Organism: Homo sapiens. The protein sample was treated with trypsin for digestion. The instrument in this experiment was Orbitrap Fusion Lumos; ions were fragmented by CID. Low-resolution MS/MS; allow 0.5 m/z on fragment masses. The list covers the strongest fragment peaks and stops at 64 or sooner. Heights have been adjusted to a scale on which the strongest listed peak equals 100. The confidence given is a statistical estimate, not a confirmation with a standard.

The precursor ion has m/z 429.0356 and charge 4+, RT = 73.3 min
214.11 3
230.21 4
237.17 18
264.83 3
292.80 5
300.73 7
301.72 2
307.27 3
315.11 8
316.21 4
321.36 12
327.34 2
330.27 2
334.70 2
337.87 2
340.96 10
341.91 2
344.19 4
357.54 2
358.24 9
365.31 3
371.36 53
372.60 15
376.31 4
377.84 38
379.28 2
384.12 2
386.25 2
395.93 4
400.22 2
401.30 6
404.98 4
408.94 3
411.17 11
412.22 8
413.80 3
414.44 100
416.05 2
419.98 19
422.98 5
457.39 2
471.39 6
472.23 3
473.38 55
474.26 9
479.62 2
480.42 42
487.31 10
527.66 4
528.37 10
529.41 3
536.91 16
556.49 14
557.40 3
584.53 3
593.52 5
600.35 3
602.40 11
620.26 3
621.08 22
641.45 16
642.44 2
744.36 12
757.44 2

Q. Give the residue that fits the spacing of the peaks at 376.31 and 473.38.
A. Here the gap is 97.07, a match for proline (P) with its residue mass of 97.05.

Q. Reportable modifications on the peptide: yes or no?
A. Yes, the peptide is modified: a TMT 6/10/11-plex tag on the N-terminus, a TMT 6/10/11-plex tag on K6 and a TMT 6/10/11-plex tag on K9.

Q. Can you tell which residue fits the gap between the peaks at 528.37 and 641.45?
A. Measured gap 113.08 versus residue mass 113.08: a match to leucine or isoleucine (L/I).

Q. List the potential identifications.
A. {"(tmt)-VAQILK(tmt)EPK(tmt)": 0.99}

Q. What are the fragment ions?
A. y2++ 237.17, b4++ 321.36, y1-H2O or y5+++ 358.24, y1 376.31, b5++ 377.84, b2 400.22, y2 473.38, y2 isotope 474.26, y4++ 480.42, b3 528.37, b3 isotope 529.41, y5++ 536.91, b6++ 556.49, y6++ 593.52, y3 602.40, b7++ 621.08, b4 641.45, b4 isotope 642.44

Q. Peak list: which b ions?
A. b2, b3, b4, b5, b6 and b7.